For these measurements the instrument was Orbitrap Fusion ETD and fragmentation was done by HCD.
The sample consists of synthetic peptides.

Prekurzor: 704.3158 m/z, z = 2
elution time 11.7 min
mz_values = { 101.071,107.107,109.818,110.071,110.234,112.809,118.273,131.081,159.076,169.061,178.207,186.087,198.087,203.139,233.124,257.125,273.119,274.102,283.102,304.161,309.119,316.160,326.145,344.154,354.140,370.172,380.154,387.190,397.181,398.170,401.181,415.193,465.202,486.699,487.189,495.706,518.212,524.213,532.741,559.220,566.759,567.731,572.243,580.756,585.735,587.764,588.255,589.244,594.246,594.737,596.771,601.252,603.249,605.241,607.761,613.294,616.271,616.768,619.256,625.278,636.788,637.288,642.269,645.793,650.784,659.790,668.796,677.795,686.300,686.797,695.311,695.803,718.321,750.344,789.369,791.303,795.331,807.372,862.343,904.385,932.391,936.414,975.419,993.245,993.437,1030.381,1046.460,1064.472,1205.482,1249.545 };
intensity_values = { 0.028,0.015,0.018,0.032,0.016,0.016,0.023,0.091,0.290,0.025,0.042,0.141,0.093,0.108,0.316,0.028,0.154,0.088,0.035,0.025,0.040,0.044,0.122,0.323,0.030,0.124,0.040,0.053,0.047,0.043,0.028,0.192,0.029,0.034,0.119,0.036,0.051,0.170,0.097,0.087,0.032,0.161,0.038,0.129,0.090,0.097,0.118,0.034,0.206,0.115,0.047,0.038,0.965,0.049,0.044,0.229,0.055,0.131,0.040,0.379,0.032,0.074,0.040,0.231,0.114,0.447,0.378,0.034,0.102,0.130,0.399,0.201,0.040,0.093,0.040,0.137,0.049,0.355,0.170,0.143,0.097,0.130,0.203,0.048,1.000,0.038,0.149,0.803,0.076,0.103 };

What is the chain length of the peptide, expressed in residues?
The peptide has 15 residues.

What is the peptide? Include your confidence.
ASGQAGEGHHTGDLA
Assignment confidence: secure, 99%
Other possibilities: none in contention

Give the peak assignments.
203.139  y2
613.294  y6
750.344  y7
807.372  y8
936.414  y9
993.437  y10
1064.472  y11
532.741  y11 2+
596.771  y12 2+
1249.545  y13
625.278  y13 2+
668.796  y14 2+
159.076  b2
344.154  b4
415.193  b5
601.252  b7
795.331  b9
398.170  b9 2+
932.391  b10
1205.482  b13
603.249  b13 2+
659.790  b14 2+
789.369  y8-H2O
975.419  y10-H2O
1046.460  y11-H2O
587.764  y12-H2O 2+
588.255  y12-NH3 2+
616.271  y13-H2O 2+
616.768  y13-NH3 2+
198.087  b3-H2O
326.145  b4-H2O
397.181  b5-H2O
594.246  b13-H2O 2+
594.737  b13-NH3 2+
650.784  b14-H2O 2+
131.081  a2
316.160  a4
695.311  precursor-H2O 2+
695.803  precursor-NH3 2+
186.087  internal GQ
257.125  internal GQA
273.119  internal SGQ
274.102  internal TGD
387.190  internal TGDL
101.071  Imm-Q
110.071  Imm-H

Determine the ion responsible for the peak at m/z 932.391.
The ion b10 accounts for m/z 932.391: the first 10 residues (ASGQAGEGHH), charge 1+.